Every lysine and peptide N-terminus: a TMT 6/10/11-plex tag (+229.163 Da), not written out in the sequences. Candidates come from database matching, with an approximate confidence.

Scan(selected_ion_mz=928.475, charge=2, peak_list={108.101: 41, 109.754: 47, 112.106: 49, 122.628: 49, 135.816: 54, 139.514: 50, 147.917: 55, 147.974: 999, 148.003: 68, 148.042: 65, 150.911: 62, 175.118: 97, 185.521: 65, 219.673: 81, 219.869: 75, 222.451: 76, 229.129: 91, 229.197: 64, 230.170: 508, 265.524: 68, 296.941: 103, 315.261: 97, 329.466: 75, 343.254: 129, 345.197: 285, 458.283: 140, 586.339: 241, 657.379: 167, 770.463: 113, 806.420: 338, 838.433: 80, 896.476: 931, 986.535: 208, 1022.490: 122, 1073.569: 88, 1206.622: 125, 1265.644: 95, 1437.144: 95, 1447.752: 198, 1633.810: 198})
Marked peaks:
175.118	y1
230.170	tag ion
345.197	b1
458.283	b2
586.339	b3
657.379	b4
770.463	b5
806.420	y7-64
896.476	precursor-64^2+
986.535	b7
1022.490	y9-64
1073.569	b8
1447.752	y13-64
Ranking:
1. DLQALTDSM(+15.99)YANLR, 0.99
Calculated mass: 1854.9349 Da
Explained intensity: 53%
Cleavages seen: 8 of 13
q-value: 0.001
Protein match: Prostacyclin synthase (PTGIS, A0A8I3PJM8)
Measured neutral mass: 1854.935 Da

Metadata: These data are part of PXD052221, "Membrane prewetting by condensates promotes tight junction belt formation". The sample originates from Canis lupus familiaris. Recorded for this sample: strain: MDCK-II. Digestion protease: trypsin. What were the spectra measured on? Orbitrap Fusion Lumos.